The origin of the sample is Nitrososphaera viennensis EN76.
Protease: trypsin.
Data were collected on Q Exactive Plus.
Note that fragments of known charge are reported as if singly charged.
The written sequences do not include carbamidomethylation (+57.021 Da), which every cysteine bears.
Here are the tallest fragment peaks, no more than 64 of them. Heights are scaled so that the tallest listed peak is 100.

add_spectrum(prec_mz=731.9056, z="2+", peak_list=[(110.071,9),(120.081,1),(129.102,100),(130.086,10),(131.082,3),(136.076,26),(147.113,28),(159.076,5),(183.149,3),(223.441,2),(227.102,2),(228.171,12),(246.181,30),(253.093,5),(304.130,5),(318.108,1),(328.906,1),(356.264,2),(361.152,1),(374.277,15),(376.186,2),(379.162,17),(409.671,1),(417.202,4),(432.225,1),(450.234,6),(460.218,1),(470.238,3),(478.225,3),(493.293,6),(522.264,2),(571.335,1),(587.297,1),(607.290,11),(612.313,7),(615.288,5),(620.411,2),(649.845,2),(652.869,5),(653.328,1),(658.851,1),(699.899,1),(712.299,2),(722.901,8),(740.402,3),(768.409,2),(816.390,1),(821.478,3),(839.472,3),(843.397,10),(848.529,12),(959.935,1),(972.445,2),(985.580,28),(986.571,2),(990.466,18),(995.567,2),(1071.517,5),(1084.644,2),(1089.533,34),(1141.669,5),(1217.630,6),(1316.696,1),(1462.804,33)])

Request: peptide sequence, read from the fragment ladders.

With a charge of 2+, the precursor at m/z 731.9056 amounts to 1461.797 Da as a neutral molecule.

Beginning at water plus a proton (19.018), read the y ions from the C-terminus:
y1 147.113: +128.095 = K
y2 246.181: +99.068 = V
y3 374.277: +128.096 = K
y5 620.411: +246.134 = a mass that would fit F + V
y7 848.529: +228.118 = a mass that would fit D + L/I, or E + V
y8 985.580: +137.051 = H
y9 1084.644: +99.064 = V
y10 1141.669: +57.025 = G
Last y -> MH+ (whole peptide): 321.13 = a gap that this step does not resolve

b series, N-terminal residue first, counted from a proton (1.007):
b2 159.076: +158.069 = a mass that would fit A + S, or G + T
b4 379.162: +220.086 = a mass that would fit G + Y
b5 478.225: +99.063 = V
b6 615.288: +137.063 = H
b8 843.397: +228.109 = a mass that would fit D + L/I, or E + V, or M + P
b9 990.466: +147.069 = F
b10 1089.533: +99.067 = V
b11 1217.630: +128.097 = K
b12 1316.696: +99.066 = V
From the last b ion to the whole peptide (MH+, less water): 128.10 = K

The complement of y 1141.669 lies 163.07 from b 159.076: Y

The steps fix [gap 158.069]YGVH[gap 228.109]FVKVK, where a mass stands for residues that they leave open.

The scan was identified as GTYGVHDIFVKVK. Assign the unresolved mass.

GT accounts for the 158.069 gap (calc. 158.069).
DI accounts for the 228.109 gap (calc. 228.111).
Whole peptide: calculated 1461.798 Da, measured 1461.797.

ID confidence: 99%
What each peak is: 147.113 y1, 246.181 y2, 374.277 y3, 620.411 y5, 848.529 y7, 985.580 y8, 493.293 y8^2, 1084.644 y9, 1141.669 y10, 571.335 y10^2, 652.869 y11^2, 159.076 b2, 379.162 b4, 478.225 b5, 615.288 b6, 843.397 b8, 990.466 b9, 1089.533 b10, 1217.630 b11, 1316.696 b12, 658.851 b12^2, 129.102 y1-H2O, 130.086 y1-NH3, 228.171 y2-H2O, 356.264 y3-H2O, 304.130 b3-H2O, 361.152 b4-H2O, 460.218 b5-H2O, 712.299 b7-H2O, 972.445 b9-H2O, 1071.517 b10-H2O, 649.845 b12-H2O^2, 131.082 a2, 450.234 a5, 722.901 parent-H2O^2, 1462.804 parent, 253.093 int(HD), 376.186 int(DIF), 110.071 Imm-H, 120.081 Imm-F, 136.076 Imm-Y